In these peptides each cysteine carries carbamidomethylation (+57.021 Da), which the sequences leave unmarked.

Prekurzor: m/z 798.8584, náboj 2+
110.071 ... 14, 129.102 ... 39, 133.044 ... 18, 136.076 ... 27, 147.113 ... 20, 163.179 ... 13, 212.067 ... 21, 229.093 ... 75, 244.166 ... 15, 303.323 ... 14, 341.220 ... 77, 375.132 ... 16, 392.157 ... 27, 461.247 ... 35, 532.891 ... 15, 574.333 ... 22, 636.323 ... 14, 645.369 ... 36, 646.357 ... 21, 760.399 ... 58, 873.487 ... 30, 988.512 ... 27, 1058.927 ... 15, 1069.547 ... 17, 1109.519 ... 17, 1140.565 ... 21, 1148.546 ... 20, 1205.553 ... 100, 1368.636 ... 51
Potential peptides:
  NNYGCDLDALGTGAR (99%)
Chemical formula: C64H101N21O25S; Matched intensity: 64%; From protein: Neuralized-like protein 4 (NEURL4, Q96JN8); Position in protein: 819-833; Organism: Homo sapiens
Labelled peaks:
- imm C(cam), 133.04
- imm Y, 136.08
- b2-NH3+, 212.07
- b2+, 229.09
- b3-NH3+, 375.13
- b3+, 392.16
- y5+, 461.25
- y6+, 574.33
- y7+, 645.37
- y8+, 760.40
- y9+, 873.49
- y10+, 988.51
- y11+, 1148.55
- y12+, 1205.55
- y13+, 1368.64

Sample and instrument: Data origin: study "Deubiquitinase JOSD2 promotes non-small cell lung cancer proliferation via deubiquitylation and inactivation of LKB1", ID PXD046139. Material from Homo sapiens was analysed. Conditions of this sample: material: cell lysate affinity pull-down. Digestion of the proteins employed trypsin. The instrument was Q Exactive Plus, and the fragmentation method was HCD.